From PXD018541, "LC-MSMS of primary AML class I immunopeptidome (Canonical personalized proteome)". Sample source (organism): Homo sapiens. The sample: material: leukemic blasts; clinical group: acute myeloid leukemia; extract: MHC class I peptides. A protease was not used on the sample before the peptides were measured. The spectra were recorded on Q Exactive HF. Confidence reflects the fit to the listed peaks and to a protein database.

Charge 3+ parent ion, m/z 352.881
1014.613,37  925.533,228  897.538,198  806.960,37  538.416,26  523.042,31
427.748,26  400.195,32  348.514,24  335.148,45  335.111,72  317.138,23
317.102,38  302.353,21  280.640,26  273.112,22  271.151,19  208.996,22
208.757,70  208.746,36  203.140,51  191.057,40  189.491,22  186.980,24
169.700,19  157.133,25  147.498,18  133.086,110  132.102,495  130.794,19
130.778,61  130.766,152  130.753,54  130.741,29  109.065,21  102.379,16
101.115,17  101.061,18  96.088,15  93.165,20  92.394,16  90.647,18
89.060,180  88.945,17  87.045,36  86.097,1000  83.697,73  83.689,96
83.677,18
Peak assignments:
132.102: y_1
203.140: y_2
271.151: b_2
400.195: b_3
427.748: b_7++
925.533: b_8
897.538: a_8
86.097: imm(L/I)
Sequences that fit:
1) NREKRGLAL	fairly high
Share of listed intensity explained: 55%
Bond coverage: 4 of 8
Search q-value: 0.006